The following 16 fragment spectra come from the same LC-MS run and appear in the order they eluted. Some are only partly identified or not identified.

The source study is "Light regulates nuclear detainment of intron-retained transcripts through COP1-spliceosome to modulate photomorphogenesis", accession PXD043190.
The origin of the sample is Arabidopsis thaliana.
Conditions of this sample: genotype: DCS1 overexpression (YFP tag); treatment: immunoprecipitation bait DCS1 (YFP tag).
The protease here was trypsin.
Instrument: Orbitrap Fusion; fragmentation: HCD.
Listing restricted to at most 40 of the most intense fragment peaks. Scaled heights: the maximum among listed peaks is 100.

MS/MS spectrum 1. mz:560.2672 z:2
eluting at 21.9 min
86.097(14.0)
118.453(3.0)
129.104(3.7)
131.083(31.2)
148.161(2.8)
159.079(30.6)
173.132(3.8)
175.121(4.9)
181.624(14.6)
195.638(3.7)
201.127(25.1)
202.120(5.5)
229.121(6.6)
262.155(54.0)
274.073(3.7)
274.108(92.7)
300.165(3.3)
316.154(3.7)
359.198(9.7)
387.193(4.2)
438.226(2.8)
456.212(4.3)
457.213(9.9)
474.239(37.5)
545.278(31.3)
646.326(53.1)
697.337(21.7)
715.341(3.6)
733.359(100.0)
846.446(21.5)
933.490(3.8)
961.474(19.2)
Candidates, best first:
  SADLSTAPDSR (confident, 99%)
Monoisotopic mass: 1118.5204 Da
Bonds covered: 8 of 10
Peptide ends: one end was not made by the enzyme
Assigned peaks: imm. L/I 86.097, a2 131.083, b2 159.079, int(LS-CO) 173.132, y1 175.121, int(LS) 201.127, int(DL) 229.121, y2 262.155, b3 274.108, int(DLS) 316.154, a4 359.198, b4 387.193, b5-H2O 456.212, y4-NH3 457.213, y4 474.239, y5 545.278, y6 646.326, y7-H2O 715.341, y7 733.359, y8 846.446, y9 961.474

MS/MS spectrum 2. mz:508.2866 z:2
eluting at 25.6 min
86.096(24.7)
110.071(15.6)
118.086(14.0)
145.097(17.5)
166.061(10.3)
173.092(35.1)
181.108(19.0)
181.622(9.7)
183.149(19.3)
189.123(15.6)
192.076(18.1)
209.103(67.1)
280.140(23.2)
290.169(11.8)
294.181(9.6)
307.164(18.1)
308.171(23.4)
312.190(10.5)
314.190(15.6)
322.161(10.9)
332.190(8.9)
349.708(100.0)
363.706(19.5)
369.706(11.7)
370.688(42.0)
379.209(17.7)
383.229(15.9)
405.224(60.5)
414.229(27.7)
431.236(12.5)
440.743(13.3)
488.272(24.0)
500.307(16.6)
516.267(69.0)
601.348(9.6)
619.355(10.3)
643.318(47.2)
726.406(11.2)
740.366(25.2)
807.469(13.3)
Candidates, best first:
  AHAVHPITAV (tentative, 50%)
  AHAVHPLTAV (tentative, 50%)
The sequence fits with Ile and with Leu.
Assigned peaks for the first candidate: imm. L/I 86.096, imm. H 110.071, y1 118.086, int(TA-CO) 145.097, int(TA) 173.092, a2 181.108, y2 189.123, b2 209.103, b3 280.140, y3 290.169, int(PIT-H2O) 294.181, b6++ 307.164, int(HAV) 308.171, int(PIT) 312.190, b7++ 363.706, b4 379.209, int(PITA) 383.229, b8-H2O++ 405.224, b8++ 414.229, b9-H2O++ 440.743, a5 488.272, y5 500.307, b5 516.267, y6-H2O 619.355, b7 726.406, y8 807.469

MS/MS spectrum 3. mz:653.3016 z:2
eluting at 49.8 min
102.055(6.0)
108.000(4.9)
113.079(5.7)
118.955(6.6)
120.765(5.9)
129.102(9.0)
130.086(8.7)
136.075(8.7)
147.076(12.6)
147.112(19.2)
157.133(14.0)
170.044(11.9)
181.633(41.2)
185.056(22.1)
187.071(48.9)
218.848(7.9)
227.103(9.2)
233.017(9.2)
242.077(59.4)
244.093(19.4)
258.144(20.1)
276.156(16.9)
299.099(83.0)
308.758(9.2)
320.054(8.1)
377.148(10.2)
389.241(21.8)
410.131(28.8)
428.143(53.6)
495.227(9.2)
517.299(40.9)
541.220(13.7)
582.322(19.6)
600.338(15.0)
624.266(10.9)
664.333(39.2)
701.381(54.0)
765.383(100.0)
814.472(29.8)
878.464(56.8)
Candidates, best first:
  SN[Ammonia-loss]GGELTM[Oxidation]GAIEK (leaning, 75%)
Assigned peaks: imm. E 102.055, y1-H2O 129.102, y1-NH3 130.086, y1 147.112, b2 185.056, int(GE) 187.071, b3 242.077, int(GGE) 244.093, y2-H2O 258.144, y2 276.156, b4 299.099, int(TM[Oxidation]GA) 377.148, y3 389.241, b5-H2O 410.131, b5 428.143, y5 517.299, b6 541.220, y6-CH4SO 600.338, b7-H2O 624.266, y6 664.333, y7-CH4SO 701.381, y7 765.383, y8-CH4SO 814.472, y8 878.464

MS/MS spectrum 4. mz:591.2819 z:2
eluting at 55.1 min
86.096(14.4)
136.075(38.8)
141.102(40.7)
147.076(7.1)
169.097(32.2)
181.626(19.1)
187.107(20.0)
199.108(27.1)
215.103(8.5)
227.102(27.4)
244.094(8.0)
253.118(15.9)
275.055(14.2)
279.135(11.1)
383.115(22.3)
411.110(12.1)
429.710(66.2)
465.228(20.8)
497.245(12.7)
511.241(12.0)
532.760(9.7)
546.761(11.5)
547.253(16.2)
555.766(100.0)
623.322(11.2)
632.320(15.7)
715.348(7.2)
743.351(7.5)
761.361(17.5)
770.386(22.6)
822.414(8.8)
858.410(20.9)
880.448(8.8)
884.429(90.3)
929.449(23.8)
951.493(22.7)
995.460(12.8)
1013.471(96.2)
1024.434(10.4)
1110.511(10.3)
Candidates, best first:
  APENFRVDYA (confident, 99%)
Monoisotopic mass: 1180.5513 Da
Bonds covered: 8 of 9
Peptide ends: one end was not made by the enzyme
Assigned peaks: imm. Y 136.075, a2 141.102, b2 169.097, int(VD-CO) 187.107, int(PE-CO) 199.108, int(VD) 215.103, int(PE) 227.102, int(EN) 244.094, y2 253.118, b8++ 465.228, b9++ 546.761, y9-NH3++ 547.253, y9++ 555.766, y5 623.322, b6 715.348, y6 770.386, y7 884.429, b8 929.449, y8-H2O 995.460, y8 1013.471, y9 1110.511

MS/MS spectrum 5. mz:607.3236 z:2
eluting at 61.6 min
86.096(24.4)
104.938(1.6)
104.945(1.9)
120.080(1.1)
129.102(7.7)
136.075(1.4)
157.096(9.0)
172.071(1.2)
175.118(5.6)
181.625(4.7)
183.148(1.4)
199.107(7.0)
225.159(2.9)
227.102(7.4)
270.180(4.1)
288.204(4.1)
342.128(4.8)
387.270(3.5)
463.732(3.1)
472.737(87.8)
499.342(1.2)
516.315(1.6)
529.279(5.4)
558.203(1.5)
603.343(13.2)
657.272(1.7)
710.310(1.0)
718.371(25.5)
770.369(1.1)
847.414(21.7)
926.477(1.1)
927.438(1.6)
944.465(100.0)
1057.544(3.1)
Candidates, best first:
  GVIPEDSEVIR (confident, 99%)
Monoisotopic mass: 1212.6350 Da
Bonds covered: 9 of 10
Peptide ends: one end was not made by the enzyme
Assigned peaks: imm. L/I 86.096, a2 129.102, b2 157.096, y1 175.118, int(PE-CO) 199.107, int(PE) 227.102, b3 270.180, y2 288.204, int(PED) 342.128, y3 387.270, y8-H2O++ 463.732, y8++ 472.737, y4 516.315, y9++ 529.279, int(PEDSE) 558.203, y5 603.343, int(PEDSEV) 657.272, y6 718.371, y7 847.414, y8-NH3 927.438, y8 944.465, y9 1057.544

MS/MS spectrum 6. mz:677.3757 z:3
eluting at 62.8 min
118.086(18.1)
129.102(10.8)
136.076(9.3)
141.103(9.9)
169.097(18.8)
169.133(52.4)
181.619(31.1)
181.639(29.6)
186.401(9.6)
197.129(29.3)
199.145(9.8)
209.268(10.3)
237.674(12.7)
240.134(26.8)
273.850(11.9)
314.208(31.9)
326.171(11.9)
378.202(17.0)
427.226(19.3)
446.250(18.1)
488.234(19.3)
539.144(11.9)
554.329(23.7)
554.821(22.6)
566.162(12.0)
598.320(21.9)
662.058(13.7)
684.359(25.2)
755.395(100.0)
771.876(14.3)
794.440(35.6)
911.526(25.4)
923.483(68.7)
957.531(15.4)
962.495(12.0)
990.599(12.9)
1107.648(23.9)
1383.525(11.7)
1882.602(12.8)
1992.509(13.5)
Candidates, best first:
  KEETPVAPAPVETKPAAPVV (fairly confident, 90%)
Monoisotopic mass: 2029.1096 Da
Bonds covered: 7 of 19
Peptide ends: one end was not made by the enzyme
Assigned peaks: y1 118.086, int(AP-CO) 141.103, int(AP) 169.097, int(PV-CO) 169.133, int(PV) 197.129, y2-H2O 199.145, b2-H2O 240.134, y3 314.208, int(PVE) 326.171, b7++ 378.202, b4 488.234, y11++ 554.329, b6 684.359, b7 755.395, y9 911.526, b9 923.483, y11 1107.648

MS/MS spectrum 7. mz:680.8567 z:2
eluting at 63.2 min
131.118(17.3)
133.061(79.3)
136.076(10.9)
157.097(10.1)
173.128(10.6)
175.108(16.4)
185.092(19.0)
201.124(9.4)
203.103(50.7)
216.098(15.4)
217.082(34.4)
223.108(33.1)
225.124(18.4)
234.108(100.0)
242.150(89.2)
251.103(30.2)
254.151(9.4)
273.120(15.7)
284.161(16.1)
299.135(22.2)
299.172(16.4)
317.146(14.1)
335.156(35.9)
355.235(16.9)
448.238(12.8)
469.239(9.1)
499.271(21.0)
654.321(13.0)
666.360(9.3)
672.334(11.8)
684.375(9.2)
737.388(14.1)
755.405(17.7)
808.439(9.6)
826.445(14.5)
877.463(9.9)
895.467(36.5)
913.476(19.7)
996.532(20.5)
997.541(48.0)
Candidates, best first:
  IQLGQGSAASITTN (confident, 99%)
Monoisotopic mass: 1359.6994 Da
Bonds covered: 9 of 13
Peptide ends: one end was not made by the enzyme
Assigned peaks: y1 133.061, int(SI-CO) 173.128, int(TT-CO) 175.108, int(TT-H2O) 185.092, int(SI) 201.124, int(TT) 203.103, y2-H2O 216.098, y2-NH3 217.082, b2-NH3 225.124, y2 234.108, b2 242.150, int(QGS) 273.120, int(QLG) 299.172, y3-H2O 317.146, y3 335.156, b3 355.235, y4 448.238, b7-H2O 666.360, b7 684.375, b8-H2O 737.388, b8 755.405, b9-H2O 808.439, b9 826.445, b10-H2O 895.467, b10 913.476

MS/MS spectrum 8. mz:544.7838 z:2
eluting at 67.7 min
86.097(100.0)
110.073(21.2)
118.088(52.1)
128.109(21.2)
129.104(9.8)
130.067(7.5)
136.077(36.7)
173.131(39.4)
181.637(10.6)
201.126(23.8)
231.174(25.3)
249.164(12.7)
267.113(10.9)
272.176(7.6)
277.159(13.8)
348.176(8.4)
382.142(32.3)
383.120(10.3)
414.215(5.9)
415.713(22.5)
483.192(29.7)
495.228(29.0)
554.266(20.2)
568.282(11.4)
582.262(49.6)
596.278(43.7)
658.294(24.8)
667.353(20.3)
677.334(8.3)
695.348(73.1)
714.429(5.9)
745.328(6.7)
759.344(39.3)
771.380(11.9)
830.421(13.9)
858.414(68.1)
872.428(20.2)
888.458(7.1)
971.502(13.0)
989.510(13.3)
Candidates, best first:
  VTDEHIYLV (confident, 99%)
Monoisotopic mass: 1087.5550 Da
Bonds covered: 6 of 8
Peptide ends: one end was not made by the enzyme
Assigned peaks: imm. L/I 86.097, imm. H 110.073, y1 118.088, imm. Y 136.077, a2 173.131, b2 201.126, y2 231.174, int(IY-CO) 249.164, int(EH) 267.113, int(IY) 277.159, b6++ 348.176, int(DEH) 382.142, int(TDEH) 483.192, int(DEHI) 495.228, a5 554.266, b5 582.262, a6 667.353, b6-H2O 677.334, b6 695.348, a7 830.421, b7 858.414, y7 888.458, b8 971.502, y8 989.510

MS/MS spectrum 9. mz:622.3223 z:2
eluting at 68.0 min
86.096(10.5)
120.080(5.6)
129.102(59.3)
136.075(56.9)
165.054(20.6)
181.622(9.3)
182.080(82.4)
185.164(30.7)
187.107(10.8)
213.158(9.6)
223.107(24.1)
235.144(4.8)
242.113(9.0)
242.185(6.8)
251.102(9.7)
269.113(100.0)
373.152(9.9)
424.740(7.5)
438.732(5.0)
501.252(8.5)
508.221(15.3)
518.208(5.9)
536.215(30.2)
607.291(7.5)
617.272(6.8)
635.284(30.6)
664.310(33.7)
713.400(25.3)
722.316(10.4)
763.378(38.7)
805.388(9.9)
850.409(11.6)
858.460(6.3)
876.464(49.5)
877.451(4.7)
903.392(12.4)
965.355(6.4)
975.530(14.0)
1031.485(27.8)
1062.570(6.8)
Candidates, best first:
  VLKPGSMYVSY (confident, 99%)
Monoisotopic mass: 1242.6318 Da
Bonds covered: 6 of 10
Peptide ends: one end was not made by the enzyme
Assigned peaks: imm. L/I 86.096, imm. Y 136.075, y1 182.080, a2 185.164, int(VS) 187.107, b2 213.158, int(PGS) 242.113, int(LK) 242.185, y2-H2O 251.102, y2 269.113, int(PGSM) 373.152, b8++ 438.732, int(PGSMY) 536.215, int(PGSMYV) 635.284, b7 713.400, b8-H2O 858.460, b8 876.464, y8 903.392, b9 975.530, y9 1031.485, b10 1062.570

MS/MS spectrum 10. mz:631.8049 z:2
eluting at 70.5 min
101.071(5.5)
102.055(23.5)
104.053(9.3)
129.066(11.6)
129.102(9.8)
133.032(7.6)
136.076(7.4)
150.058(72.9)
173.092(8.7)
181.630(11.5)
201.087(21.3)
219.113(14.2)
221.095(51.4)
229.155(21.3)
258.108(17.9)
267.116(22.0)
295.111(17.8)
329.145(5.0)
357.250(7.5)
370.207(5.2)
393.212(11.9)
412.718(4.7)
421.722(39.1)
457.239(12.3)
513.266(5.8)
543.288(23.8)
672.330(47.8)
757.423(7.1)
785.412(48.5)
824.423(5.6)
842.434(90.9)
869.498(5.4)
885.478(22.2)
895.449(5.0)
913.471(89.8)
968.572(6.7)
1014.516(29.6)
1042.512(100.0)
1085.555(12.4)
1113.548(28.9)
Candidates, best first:
  RGLTDELGAEAM (confident, 99%)
Monoisotopic mass: 1261.5973 Da
Bonds covered: 7 of 11
Peptide ends: one end was not made by the enzyme
Assigned peaks: int(GA-CO) 101.071, imm. E 102.055, imm. M 104.053, int(GA) 129.066, y1 150.058, int(AE-CO) 173.092, int(AE) 201.087, y2 221.095, int(GAE) 258.108, int(GAEA) 329.145, b7++ 393.212, b8-H2O++ 412.718, b8++ 421.722, b9++ 457.239, b5 543.288, b6 672.330, a7 757.423, b7 785.412, b8-H2O 824.423, b8 842.434, a9 885.478, b9 913.471, a10 1014.516, b10 1042.512, a11 1085.555, b11 1113.548

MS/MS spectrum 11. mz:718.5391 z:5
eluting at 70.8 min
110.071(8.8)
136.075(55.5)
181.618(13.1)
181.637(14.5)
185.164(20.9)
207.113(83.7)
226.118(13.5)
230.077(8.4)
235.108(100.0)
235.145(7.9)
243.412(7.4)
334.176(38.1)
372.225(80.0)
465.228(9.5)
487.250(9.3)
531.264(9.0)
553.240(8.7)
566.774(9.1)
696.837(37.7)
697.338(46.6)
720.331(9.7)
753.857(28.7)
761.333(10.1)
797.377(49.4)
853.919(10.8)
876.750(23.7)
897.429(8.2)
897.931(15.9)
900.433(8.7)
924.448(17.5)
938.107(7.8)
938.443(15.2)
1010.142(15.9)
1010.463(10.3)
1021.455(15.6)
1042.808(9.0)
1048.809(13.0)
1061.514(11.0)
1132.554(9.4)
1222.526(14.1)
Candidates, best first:
  AYVLDNTNAPLHDAADNSLSNPYAHGSGHVDPQK (fairly confident, 90%)
Monoisotopic mass: 3587.6666 Da
Bonds covered: 13 of 33
Peptide ends: one end was not made by the enzyme
Assigned peaks: imm. H 110.071, imm. Y 136.075, a2 207.113, int(PQ) 226.118, int(DN) 230.077, b2 235.108, b3 334.176, y3 372.225, y4 487.250, y10++ 531.264, y11++ 566.774, y13++ 696.837, y13++ isotope 697.338, y14++ 753.857, y15++ 797.377, y16++ 853.919, y17++ 897.429, precursor++++ 897.931, y9 924.448, y27+++ 938.107, y27+++ isotope 938.443, y10 1061.514, y11 1132.554

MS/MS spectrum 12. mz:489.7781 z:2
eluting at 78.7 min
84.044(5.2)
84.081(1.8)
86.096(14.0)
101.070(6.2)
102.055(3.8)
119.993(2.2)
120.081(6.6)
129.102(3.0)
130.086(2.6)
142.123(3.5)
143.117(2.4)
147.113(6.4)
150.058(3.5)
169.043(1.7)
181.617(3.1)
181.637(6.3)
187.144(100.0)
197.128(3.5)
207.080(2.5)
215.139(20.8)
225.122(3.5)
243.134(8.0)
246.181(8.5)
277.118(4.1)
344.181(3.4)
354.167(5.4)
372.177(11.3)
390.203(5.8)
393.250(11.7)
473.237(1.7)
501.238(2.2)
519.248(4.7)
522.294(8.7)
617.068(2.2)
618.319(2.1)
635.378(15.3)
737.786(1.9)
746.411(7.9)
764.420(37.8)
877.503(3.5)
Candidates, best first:
  TLELEFVK (confident, 99%)
Monoisotopic mass: 977.5433 Da
Bonds covered: 7 of 7
Peptide ends: one end was not made by the enzyme
Assigned peaks: imm. E-H2O 84.044, imm. K-NH3 84.081, imm. L/I 86.096, imm. E 102.055, imm. F 120.081, y1-H2O 129.102, y1-NH3 130.086, y1 147.113, a2 187.144, b2-H2O 197.128, b2 215.139, int(LE-H2O) 225.122, int(LE) 243.134, y2 246.181, int(EF) 277.118, b3 344.181, int(ELE-H2O) 354.167, int(ELE) 372.177, int(LEF) 390.203, y3 393.250, int(ELEF) 519.248, y4 522.294, y5 635.378, y6-H2O 746.411, y6 764.420, y7 877.503

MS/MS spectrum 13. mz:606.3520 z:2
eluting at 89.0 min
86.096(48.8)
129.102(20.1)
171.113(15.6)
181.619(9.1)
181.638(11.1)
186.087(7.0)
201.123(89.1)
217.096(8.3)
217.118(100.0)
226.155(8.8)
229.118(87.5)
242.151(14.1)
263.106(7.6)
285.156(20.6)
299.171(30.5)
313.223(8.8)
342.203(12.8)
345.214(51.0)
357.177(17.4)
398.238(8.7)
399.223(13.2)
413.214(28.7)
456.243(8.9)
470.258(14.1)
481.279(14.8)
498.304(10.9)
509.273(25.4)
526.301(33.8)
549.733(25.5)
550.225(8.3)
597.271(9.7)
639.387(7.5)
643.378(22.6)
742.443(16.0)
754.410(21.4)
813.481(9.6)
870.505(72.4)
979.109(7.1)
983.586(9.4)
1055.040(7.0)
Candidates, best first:
  DLIGAVNAIKPT (confident, 99%)
Monoisotopic mass: 1210.6921 Da
Bonds covered: 8 of 11
Protein match: NADP-dependent malic enzyme 2 (NADP-ME2, Q9LYG3)
Species: Arabidopsis thaliana
Peptide ends: one end was not made by the enzyme
Assigned peaks: imm. L/I 86.096, int(IG) 171.113, int(NA) 186.087, a2 201.123, y2 217.118, int(KP) 226.155, b2 229.118, int(IGA) 242.151, int(AVN) 285.156, int(NAI) 299.171, int(AIK) 313.223, b3 342.203, y3 345.214, y8-H2O++ 398.238, b4 399.223, b5 470.258, y6 643.378, y7 742.443, b8 754.410, y8 813.481, y9 870.505, y10 983.586

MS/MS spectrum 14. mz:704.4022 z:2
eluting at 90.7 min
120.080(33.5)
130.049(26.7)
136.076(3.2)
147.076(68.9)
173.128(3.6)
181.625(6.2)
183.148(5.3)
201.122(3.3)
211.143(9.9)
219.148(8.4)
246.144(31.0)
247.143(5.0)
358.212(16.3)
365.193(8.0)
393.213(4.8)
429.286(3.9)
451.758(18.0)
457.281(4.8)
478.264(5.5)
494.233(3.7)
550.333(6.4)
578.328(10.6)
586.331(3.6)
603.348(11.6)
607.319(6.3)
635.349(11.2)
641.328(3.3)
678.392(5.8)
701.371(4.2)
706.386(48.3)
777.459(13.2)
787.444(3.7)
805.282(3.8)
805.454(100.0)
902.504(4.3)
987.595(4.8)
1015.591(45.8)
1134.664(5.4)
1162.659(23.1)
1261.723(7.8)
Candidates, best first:
  VVIEHGAVPIFVQ (confident, 99%)
Monoisotopic mass: 1406.7922 Da
Bonds covered: 8 of 12
Peptide ends: one end was not made by the enzyme
Assigned peaks: imm. F 120.080, y1-NH3 130.049, y1 147.076, int(PI-CO) 183.148, int(PI) 211.143, int(FV-CO) 219.148, y2 246.144, int(FV) 247.143, int(PIF) 358.212, int(HGAV) 365.193, y3 393.213, b9++ 451.758, int(VPIF) 457.281, a5 550.333, b5 578.328, y5 603.348, b6 635.349, a7 678.392, b7 706.386, a8 777.459, b8-H2O 787.444, b8 805.454, b9 902.504, a10 987.595, b10 1015.591, a11 1134.664, b11 1162.659, b12 1261.723

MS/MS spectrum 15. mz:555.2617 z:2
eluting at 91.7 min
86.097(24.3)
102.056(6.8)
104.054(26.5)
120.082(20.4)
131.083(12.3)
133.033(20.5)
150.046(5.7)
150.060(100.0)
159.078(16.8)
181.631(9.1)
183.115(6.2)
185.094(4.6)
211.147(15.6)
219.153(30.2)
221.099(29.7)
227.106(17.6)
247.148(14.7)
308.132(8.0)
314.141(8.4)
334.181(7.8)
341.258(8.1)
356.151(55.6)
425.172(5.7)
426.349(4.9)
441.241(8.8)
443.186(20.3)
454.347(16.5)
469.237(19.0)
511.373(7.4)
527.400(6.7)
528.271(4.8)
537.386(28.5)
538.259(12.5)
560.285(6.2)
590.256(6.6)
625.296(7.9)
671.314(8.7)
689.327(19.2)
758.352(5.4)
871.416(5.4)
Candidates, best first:
  VFSPEEISAM (confident, 99%)
Monoisotopic mass: 1108.5111 Da
Bonds covered: 7 of 9
Peptide ends: one end was not made by the enzyme
Assigned peaks: imm. L/I 86.097, imm. E 102.056, imm. M 104.054, imm. F 120.082, int(SA-CO) 131.083, y1 150.060, int(SA) 159.078, int(SP) 185.094, a2 219.153, y2 221.099, int(PE) 227.106, b2 247.148, y3 308.132, int(SPE) 314.141, b3 334.181, int(PEE) 356.151, int(SPEE) 443.186, int(PEEI) 469.237, b5 560.285, b6-H2O 671.314, b6 689.327, y7-H2O 758.352

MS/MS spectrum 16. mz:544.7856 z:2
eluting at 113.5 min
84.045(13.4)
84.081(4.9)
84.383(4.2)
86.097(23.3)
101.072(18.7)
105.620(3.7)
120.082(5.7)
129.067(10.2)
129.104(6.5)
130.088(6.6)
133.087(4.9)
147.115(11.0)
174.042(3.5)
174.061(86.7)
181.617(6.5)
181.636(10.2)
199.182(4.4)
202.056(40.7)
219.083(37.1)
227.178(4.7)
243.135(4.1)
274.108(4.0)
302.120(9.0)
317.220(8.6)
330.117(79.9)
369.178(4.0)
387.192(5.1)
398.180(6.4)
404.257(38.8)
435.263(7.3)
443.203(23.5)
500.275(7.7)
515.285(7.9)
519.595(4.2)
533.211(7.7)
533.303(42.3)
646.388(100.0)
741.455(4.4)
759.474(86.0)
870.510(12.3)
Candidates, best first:
  AM[Oxidation]Q[Ammonia-loss]LLESGLK (leaning, 75%)
Assigned peaks: imm. E-H2O 84.045, imm. K-NH3 84.081, imm. L/I 86.097, y1-H2O 129.104, y1-NH3 130.088, y1 147.115, int(LL-CO) 199.182, b2 219.083, int(LL) 227.178, int(ESG) 274.108, a3 302.120, y3 317.220, b3 330.117, int(LESG) 387.192, y4 404.257, b4 443.203, y9-H2O++ 500.275, y5-H2O 515.285, y5 533.303, y6 646.388, y7-H2O 741.455, y7 759.474, y8 870.510